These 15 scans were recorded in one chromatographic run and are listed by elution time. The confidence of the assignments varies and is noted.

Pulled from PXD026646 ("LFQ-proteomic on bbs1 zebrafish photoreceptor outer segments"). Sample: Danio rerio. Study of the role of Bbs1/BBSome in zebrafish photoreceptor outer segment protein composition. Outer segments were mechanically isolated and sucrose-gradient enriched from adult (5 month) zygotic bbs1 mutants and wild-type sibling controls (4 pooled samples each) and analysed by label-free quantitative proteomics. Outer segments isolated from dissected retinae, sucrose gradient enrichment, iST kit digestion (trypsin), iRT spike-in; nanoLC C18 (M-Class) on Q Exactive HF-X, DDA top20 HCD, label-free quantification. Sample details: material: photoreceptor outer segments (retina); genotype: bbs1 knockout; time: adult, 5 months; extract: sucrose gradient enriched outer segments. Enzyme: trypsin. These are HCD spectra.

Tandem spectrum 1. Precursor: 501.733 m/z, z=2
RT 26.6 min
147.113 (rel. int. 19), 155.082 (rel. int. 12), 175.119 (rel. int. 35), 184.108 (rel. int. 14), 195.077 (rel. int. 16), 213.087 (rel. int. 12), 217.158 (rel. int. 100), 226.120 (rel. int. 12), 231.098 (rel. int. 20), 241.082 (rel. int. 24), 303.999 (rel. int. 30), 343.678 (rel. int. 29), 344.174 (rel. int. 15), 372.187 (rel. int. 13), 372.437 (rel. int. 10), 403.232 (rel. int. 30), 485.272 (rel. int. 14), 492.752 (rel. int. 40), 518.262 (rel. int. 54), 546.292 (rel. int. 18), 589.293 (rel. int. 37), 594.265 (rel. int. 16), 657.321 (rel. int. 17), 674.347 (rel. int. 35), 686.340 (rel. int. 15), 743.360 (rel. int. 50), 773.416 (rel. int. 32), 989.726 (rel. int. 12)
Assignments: y1 +R = 175.119; y3 +LD = 403.232; y4 +D = 518.262; y5 +A = 589.293; y6 +P = 686.340; y6(2+) = 343.678; y7 +G = 743.360; y7(2+) = 372.187; b2-H2O = 241.082; a2 = 231.098; internal GP = 155.082; internal GPA = 226.120
Best candidate: EEGPADLDR isolated at M+1
Reliability: very strong
Alternative assignments: none close
Theoretical neutral mass: 1000.4462 Da
Cleavages seen: 6 of 8
Organism: Danio rerio

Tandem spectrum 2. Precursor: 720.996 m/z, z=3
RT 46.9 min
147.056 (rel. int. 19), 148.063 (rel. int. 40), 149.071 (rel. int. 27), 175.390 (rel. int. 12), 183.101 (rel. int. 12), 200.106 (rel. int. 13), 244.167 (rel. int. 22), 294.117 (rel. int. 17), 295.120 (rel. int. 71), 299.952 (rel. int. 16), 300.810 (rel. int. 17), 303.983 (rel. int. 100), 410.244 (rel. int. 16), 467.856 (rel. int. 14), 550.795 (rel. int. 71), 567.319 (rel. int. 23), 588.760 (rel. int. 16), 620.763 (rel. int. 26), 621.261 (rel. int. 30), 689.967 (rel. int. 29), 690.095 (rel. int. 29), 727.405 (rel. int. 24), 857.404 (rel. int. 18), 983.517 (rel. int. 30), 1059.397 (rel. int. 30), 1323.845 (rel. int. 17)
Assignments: y2 +PK = 244.167; y5 +PPE = 567.319; y10(2+) = 550.795; b8 = 1059.397
Best candidate: WLHC(+57.02)MTDDPPTTHPPEPK isolated at M+2
Reliability: weak
Alternative assignments: none close

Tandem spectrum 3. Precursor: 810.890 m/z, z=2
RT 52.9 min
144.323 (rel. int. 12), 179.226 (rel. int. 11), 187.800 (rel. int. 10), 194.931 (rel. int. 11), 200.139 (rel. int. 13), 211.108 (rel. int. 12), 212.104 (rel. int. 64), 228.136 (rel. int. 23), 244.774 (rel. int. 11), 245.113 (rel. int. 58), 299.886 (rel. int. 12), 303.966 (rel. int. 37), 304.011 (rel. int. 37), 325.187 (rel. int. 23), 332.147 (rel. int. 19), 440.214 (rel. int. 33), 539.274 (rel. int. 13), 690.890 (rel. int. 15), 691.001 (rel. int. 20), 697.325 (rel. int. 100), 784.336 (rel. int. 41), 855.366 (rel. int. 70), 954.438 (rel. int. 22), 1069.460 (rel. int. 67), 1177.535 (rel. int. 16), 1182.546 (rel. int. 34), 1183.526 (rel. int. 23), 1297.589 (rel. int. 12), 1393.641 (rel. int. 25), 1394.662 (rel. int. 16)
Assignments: y6 = 784.336; y7 +A = 855.366; y8 +V = 954.438; y9 +D = 1069.460; y10 +I = 1182.546; y12 +PN = 1393.641; y12(2+) = 697.325; b2 +LN = 228.136; b3 +P = 325.187; b2-NH3 = 211.108; a2 = 200.139; internal NP = 212.104; internal PNID = 440.214
Best candidate: LNPNIDVAAQN(+0.98)C(+57.02)YK
Reliability: moderate
Alternative assignments: LNPNIDVAAQ(+0.98)NC(+57.02)YK, very weak
The doubt is over which residue is modified.
Organism: Danio rerio

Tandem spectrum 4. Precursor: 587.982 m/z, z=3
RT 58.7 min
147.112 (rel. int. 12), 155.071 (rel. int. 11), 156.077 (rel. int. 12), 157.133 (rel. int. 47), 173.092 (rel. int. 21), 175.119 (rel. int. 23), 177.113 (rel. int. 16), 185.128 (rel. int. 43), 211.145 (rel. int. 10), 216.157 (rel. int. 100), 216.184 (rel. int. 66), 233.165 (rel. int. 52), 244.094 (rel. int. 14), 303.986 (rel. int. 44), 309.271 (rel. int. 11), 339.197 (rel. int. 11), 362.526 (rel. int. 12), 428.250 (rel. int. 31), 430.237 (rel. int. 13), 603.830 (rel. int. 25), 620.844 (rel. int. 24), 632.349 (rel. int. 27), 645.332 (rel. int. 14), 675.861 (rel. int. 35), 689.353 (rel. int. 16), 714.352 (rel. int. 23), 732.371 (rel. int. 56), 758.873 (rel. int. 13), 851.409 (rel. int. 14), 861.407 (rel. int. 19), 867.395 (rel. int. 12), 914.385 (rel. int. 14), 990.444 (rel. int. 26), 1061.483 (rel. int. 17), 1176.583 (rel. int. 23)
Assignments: y1 +R = 175.119; y6 = 714.352; y7 +H = 851.409; y10 +PDI = 1176.583; y11(2+) +L = 645.332; y13(2+) +SS = 732.371; b2 +AL = 185.128; a2 = 157.133
Best candidate: ALISSLPDIHHDTVSR isolated at M+1
Reliability: strong
Alternative assignments: none close
Theoretical neutral mass: 1759.9217 Da
Cleavages seen: 7 of 15
Organism: Danio rerio

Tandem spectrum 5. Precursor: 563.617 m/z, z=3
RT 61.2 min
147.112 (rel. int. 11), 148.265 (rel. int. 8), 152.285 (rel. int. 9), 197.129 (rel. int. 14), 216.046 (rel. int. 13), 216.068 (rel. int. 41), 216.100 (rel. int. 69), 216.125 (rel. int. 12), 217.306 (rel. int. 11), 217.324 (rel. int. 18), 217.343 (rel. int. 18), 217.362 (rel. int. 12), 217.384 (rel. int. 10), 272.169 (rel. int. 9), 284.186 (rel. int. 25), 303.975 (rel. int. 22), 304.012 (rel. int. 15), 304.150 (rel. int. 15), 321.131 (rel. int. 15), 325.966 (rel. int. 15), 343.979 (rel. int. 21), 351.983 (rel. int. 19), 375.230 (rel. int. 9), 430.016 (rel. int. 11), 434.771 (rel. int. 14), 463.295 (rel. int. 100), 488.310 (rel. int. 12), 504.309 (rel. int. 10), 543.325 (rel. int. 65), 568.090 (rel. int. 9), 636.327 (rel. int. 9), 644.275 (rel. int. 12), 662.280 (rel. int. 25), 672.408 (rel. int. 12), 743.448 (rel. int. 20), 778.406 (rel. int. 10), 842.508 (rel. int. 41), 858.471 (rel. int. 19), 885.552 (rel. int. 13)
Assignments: y5 = 543.325; y5(2+) = 272.169; y7 +SL = 743.448; y8 +D = 858.471; b6 = 662.280; b2-CH4SO = 197.129; b6-H2O = 644.275
Best candidate: M(+15.99)LGETNPADSLPGTIR isolated at M+1
Reliability: strong
Alternative assignments: none close
Theoretical neutral mass: 1686.8247 Da
Cleavages seen: 4 of 15
Organism: Danio rerio

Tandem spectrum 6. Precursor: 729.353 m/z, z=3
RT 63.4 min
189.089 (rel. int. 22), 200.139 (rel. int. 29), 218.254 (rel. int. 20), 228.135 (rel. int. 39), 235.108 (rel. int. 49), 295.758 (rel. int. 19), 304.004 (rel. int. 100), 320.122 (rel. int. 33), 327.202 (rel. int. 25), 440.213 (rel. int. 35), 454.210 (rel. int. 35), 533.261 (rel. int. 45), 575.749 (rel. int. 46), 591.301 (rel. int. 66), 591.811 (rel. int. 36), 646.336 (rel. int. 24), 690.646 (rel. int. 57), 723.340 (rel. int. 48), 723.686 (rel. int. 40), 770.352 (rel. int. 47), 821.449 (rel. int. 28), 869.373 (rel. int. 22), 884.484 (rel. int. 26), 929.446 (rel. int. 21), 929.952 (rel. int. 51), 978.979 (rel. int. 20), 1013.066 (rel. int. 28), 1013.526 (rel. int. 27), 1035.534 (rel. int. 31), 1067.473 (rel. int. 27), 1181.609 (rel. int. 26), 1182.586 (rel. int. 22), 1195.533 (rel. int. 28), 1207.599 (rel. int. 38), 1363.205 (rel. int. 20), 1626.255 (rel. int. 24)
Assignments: y9 = 1035.534; y11 +GD = 1207.599; y18(2+) = 929.446; b9 = 770.352; b10(2+) +H = 454.210; b13(2+) +AGD = 575.749; precursor-NH3(3+) = 723.340; internal GDF = 320.122; y18(2+) iso1 = 929.952
Best candidate: RGGGGAEANHAGDFGVSLDELR isolated at M+1
Reliability: weak
Alternative assignments: none close

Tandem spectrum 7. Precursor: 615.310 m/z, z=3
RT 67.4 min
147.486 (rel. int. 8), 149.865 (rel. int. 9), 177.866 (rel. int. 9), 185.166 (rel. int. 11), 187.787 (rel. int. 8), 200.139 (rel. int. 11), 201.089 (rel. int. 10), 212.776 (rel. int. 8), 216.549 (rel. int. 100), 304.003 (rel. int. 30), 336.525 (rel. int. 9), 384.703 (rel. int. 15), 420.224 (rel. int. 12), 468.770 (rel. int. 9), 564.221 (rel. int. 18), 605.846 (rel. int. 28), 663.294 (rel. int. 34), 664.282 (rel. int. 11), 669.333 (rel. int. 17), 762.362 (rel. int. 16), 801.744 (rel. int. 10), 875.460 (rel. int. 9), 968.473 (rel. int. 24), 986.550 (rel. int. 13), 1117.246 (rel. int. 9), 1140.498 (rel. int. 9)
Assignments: y4 = 564.221; y5 +V = 663.294; y6 +V = 762.362; b6 = 669.333; b7(2+) +V = 384.703; b8(2+) +A = 420.224; b9 +E = 968.473
Best candidate: NRTPAEVAELVVDNC(+57.02)R isolated at M+1
Reliability: strong
Alternative assignments: none close
Theoretical neutral mass: 1841.9054 Da
Cleavages seen: 7 of 15
Organism: Danio rerio

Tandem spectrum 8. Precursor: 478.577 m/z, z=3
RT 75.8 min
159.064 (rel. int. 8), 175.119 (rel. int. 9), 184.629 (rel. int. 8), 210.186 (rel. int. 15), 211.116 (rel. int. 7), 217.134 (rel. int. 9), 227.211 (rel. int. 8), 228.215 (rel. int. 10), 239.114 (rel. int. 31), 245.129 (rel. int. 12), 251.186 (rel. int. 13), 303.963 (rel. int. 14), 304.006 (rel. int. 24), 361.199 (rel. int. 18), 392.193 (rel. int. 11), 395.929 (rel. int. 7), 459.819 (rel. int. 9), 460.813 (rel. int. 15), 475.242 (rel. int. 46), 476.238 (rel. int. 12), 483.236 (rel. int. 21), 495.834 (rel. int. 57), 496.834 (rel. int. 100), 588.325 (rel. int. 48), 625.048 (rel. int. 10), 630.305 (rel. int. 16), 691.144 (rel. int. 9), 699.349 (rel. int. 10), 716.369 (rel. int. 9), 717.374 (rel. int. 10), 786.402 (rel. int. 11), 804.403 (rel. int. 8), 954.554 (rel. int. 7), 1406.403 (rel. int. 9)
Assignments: y1 +R = 175.119; y2 +W = 361.199; y3 +N = 475.242; y4 +L = 588.325; b2 +TH = 239.114; b4 +PF = 483.236; b5 +F = 630.305; a2 = 211.116
Best candidate: THPFFSQLNWR isolated at M+1
Reliability: strong
Alternative assignments: none close
Theoretical neutral mass: 1431.7048 Da
Cleavages seen: 7 of 10
Organism: Danio rerio

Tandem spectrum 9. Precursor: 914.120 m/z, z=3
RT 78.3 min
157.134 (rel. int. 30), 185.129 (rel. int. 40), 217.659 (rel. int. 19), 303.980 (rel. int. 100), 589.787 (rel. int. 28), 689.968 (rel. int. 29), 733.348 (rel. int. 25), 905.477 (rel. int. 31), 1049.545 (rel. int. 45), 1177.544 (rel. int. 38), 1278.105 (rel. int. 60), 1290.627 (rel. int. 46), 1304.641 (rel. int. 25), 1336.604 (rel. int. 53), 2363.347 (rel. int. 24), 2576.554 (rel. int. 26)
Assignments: y10 = 1049.545; y23(2+) = 1278.105; b2 +IA = 185.129; b10 = 1177.544; b11 +L = 1290.627; a2 = 157.134
Best candidate: IAYSDEVRNELLGDDGSSSETQLIK isolated at M+1
Reliability: strong
Alternative assignments: none close
Theoretical neutral mass: 2738.3246 Da
Cleavages seen: 4 of 24
Organism: Danio rerio

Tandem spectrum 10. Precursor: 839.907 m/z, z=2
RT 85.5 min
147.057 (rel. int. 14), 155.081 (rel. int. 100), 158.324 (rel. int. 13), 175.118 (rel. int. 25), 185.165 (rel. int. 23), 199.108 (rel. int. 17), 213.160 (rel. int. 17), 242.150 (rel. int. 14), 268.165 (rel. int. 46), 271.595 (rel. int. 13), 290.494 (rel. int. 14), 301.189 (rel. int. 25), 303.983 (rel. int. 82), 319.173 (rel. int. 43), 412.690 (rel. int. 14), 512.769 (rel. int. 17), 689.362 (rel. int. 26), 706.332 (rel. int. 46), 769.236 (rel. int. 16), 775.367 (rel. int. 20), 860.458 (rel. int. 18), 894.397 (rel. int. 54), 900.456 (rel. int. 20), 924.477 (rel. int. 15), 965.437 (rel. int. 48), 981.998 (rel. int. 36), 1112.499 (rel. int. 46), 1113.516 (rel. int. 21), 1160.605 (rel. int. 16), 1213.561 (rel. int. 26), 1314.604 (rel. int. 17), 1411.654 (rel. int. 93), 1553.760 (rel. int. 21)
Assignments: y1 +R = 175.118; y3 +GS = 319.173; y8 = 894.397; y9 +A = 965.437; y10 +F = 1112.499; y11 +T = 1213.561; y12 +T = 1314.604; y13 +P = 1411.654; y13(2+) = 706.332; b2 +PG = 155.081; b3 +L = 268.165; internal PT = 199.108
Best candidate: PGLPTTFATLDMDGSR
Reliability: very strong
Alternative assignments: none close
Theoretical neutral mass: 1677.8032 Da
Cleavages seen: 9 of 15
Organism: Danio rerio

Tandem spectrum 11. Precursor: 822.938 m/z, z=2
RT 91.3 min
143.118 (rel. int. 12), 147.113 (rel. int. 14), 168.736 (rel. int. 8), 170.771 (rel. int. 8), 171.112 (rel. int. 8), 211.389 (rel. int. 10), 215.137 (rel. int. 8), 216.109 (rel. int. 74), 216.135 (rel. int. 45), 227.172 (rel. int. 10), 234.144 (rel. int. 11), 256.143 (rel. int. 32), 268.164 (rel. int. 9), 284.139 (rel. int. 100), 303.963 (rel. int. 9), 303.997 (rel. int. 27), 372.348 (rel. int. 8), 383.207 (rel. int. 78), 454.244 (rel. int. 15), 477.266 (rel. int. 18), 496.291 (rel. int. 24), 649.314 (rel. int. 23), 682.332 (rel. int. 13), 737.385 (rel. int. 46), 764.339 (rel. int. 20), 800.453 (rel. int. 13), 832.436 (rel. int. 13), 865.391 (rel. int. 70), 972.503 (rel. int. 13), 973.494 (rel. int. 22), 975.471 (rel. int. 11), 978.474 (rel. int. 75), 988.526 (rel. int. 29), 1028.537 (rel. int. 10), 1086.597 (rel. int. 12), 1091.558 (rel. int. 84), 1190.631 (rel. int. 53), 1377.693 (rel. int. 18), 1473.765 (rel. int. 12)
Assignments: y1 +K = 147.113; y2 +S = 234.144; y5 +GSV = 477.266; y7 +GD = 649.314; y8 +D = 764.339; y9 +T = 865.391; y10 +L = 978.474; y11 +I = 1091.558; y12 +V = 1190.631; y14 +PW = 1473.765; y14(2+) = 737.385; b2 +AV = 171.112; b3 +P = 268.164; b4 +W = 454.244; y2-H2O = 216.135; a2 = 143.118; internal LT = 215.137; internal PW-CO = 256.143; internal PW = 284.139; internal VPW = 383.207; internal PWVI = 496.291
Best candidate: AVPWVILTDGDGSVSK isolated at M+1
Reliability: very strong
Alternative assignments: none close
Theoretical neutral mass: 1642.8566 Da
Cleavages seen: 11 of 15
Organism: Danio rerio

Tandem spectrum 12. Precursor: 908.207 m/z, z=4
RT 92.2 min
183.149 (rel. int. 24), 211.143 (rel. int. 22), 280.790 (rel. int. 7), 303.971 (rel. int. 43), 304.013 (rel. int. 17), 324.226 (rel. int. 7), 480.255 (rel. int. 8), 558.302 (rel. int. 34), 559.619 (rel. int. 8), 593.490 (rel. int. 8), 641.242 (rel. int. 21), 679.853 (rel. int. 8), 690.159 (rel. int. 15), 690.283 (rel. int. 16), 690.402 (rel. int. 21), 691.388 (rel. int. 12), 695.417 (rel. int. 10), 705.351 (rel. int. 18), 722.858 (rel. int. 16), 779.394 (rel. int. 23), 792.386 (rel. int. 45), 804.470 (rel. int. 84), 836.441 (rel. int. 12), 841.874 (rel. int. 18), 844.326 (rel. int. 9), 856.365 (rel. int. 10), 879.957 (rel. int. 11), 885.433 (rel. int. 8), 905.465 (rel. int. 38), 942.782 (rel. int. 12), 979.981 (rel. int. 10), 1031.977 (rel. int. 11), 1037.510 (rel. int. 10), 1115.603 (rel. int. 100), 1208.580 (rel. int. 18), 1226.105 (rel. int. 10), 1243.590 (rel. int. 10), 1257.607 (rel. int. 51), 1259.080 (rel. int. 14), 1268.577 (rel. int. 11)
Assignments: y6 = 705.351; y7 +S = 792.386; y8 +I = 905.465; y10 +PI = 1115.603; y10(2+) = 558.302; y18(2+) = 979.981; b6 = 691.388; b7 +I = 804.470; b13(2+) = 722.858; b14(2+) +I = 779.394; b19(2+) = 1037.510; b23(2+) = 1257.607; internal IP-CO = 183.149; internal IP = 211.143; internal PII = 324.226; internal PPEDSD = 641.242
Best candidate: LLQHAQIPPEDSDIISNMAHM(+15.99)GVPIISEQATTR isolated at M+1
Reliability: weak
Alternative assignments: LLQHAQIPPEDSDIISNM(+15.99)AHMGVPIISEQATTR isolated at M+1, very weak
The doubt is over which residue is modified.
Organism: Danio rerio

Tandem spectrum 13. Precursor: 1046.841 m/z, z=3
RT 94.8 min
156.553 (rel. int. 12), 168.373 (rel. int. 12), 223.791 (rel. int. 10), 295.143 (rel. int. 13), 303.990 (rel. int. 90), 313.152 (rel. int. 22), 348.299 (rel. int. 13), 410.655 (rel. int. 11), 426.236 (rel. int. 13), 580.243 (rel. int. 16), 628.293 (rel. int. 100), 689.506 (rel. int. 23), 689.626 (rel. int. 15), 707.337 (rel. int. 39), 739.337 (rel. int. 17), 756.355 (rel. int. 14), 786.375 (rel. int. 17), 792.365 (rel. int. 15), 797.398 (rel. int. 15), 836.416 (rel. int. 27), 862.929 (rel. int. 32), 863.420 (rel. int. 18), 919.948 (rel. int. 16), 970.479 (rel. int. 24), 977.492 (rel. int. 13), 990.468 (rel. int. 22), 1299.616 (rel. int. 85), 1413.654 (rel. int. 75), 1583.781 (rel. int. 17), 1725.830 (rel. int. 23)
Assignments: y6 = 628.293; y7 +Q = 756.355; y9 +TL = 970.479; y13 = 1413.654; y13(2+) = 707.337; y17(2+) = 919.948; b6 = 580.243; b12 = 1299.616; b16(2+) = 862.929; y7-NH3 = 739.337; internal PTN = 313.152; internal NIPT = 426.236
Best candidate: AGEQGHPFTFNIPTNLPC(+57.02)SVTLQPGPDDK isolated at M+1
Reliability: weak
Alternative assignments: none close

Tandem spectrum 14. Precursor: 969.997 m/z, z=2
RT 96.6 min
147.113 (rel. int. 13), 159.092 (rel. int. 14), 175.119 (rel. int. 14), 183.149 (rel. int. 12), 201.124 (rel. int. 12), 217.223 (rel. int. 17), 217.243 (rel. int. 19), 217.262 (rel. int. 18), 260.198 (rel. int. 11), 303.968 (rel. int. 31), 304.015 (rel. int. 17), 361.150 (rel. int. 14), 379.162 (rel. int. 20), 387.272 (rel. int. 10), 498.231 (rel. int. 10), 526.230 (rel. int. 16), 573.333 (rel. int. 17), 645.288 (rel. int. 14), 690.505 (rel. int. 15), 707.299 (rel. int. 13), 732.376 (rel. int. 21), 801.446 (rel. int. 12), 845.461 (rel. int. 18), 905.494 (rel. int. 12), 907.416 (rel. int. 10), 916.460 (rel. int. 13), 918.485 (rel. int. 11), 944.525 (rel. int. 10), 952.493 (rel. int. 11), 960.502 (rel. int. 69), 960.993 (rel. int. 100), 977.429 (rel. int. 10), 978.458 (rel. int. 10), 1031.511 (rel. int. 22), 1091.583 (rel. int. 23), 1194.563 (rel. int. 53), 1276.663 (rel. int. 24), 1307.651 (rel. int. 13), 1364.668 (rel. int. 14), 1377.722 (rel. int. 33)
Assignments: y1 +K = 147.113; y2 +L = 260.198; y6 = 732.376; y7 +I = 845.461; y8 +V = 944.525; y9 +F = 1091.583; y11 +GQ = 1276.663; y12 +T = 1377.722; b6-NH3 = 645.288; b9-NH3 = 977.429; precursor-H2O(2+) = 960.502; precursor-NH3(2+) = 960.993
Best candidate: QPTSFTGQFVIDEDILK isolated at M+1
Reliability: very strong
Alternative assignments: none close
Theoretical neutral mass: 1936.9782 Da
Cleavages seen: 8 of 16
Organism: Danio rerio

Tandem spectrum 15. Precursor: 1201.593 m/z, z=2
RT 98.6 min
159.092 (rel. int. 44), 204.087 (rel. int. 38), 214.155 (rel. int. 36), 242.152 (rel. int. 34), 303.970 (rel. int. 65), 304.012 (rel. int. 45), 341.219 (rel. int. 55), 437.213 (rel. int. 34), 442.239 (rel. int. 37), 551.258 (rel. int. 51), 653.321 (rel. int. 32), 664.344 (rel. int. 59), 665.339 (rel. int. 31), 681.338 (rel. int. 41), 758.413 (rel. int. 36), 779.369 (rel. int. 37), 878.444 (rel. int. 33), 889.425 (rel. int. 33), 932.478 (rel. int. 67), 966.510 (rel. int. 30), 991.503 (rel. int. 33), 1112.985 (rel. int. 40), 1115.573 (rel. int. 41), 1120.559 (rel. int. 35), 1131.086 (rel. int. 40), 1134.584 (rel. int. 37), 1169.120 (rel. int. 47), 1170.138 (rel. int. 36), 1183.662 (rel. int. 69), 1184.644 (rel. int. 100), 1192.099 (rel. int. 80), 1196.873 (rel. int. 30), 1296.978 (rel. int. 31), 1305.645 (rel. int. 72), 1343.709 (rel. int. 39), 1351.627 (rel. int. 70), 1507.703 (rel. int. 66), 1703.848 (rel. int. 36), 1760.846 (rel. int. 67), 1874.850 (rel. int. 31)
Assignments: y4 = 442.239; y8 = 889.425; y11 +FEW = 1351.627; y13 +GV = 1507.703; y15 +PV = 1703.848; y16 +G = 1760.846; y17 +N = 1874.850; b2 +QI = 242.152; b3 +V = 341.219; b6-NH3 = 681.338; a2 = 214.155; precursor-H2O(2+) = 1192.099; immonium W = 159.092
Best candidate: QIVWNGPVGVFEWDNFAHGTK isolated at M+1
Reliability: moderate
Alternative assignments: QIVWN(+0.98)GPVGVFEWDNFAHGTK, very weak
Deamidation and a 13C precursor both add about 1 Da.
Organism: Danio rerio